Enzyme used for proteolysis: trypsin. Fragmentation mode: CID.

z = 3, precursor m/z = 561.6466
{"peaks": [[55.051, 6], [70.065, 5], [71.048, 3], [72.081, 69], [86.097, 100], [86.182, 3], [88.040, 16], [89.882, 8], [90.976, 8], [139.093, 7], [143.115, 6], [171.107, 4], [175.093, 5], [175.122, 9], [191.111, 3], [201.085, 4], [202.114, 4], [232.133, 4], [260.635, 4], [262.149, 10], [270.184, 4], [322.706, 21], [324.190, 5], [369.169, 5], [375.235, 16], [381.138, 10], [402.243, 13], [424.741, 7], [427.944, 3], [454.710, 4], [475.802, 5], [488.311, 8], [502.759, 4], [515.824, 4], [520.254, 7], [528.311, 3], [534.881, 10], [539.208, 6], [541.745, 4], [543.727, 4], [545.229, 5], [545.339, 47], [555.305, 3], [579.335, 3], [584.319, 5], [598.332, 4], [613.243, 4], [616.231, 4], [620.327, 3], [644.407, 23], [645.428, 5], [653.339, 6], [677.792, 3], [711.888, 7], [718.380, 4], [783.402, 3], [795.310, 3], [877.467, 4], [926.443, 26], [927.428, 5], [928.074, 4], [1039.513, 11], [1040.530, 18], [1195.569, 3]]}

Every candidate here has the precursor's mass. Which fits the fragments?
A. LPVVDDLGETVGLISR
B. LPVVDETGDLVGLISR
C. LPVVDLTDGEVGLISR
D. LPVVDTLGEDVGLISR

B = LPVVDETGDLVGLISR.

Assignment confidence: 99%
Ion assignments:
175.122 y1
262.149 y2
375.235 y3
488.311 y4
545.339 y5
644.407 y6
322.706 y6^2
653.339 b6
926.443 b9
1039.513 b10
528.311 y5-17
70.065 imm. P
72.081 imm. V
86.097 imm. L/I
88.040 imm. D